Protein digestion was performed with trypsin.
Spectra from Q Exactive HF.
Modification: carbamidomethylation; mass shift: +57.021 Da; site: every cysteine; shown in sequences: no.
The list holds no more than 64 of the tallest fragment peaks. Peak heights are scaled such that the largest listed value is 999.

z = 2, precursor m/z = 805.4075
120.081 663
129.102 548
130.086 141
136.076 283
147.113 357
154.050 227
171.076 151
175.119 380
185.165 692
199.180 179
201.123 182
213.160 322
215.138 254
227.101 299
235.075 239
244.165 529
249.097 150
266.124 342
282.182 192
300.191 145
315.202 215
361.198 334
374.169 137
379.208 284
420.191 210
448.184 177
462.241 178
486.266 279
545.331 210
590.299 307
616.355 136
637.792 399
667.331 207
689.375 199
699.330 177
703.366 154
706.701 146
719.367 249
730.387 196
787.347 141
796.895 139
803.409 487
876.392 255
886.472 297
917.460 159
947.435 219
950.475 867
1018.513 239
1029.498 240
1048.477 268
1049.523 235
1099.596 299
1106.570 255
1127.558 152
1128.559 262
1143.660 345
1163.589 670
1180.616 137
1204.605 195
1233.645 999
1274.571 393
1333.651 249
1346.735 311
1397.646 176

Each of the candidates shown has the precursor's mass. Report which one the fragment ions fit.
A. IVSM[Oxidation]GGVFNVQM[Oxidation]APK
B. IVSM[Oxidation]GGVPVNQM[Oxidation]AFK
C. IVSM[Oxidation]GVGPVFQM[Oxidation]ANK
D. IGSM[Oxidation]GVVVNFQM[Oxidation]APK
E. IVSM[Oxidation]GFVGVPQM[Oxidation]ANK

Option A, IVSM[Oxidation]GGVFNVQM[Oxidation]APK. Compare the matched b and y ions: 13 for A, 8 for B, 8 for C, 6 for D and 8 for E.

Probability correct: 99%
Ions assigned: 147.113: y1, 244.165: y2, 315.202: y3, 462.241: y4, 590.299: y5, 803.409: y7, 950.475: y8, 1106.570: y10, 1163.589: y11, 1397.646: y13, 699.330: y13++, 213.160: b2, 300.191: b3, 129.102: y1-H2O, 130.086: y1-NH3, 886.472: y8-CH4SO, 1099.596: y11-CH4SO, 1333.651: y13-CH4SO, 667.331: y13-CH4SO++, 282.182: b3-H2O, 185.165: a2, 796.895: precursor-NH3++, 120.081: F immonium
Probable co-eluting peptide: STFPETASNNEWAR (2+), giving 175.119: y1, 876.392: y7, 947.435: y8, 1048.477: y9, 1274.571: y11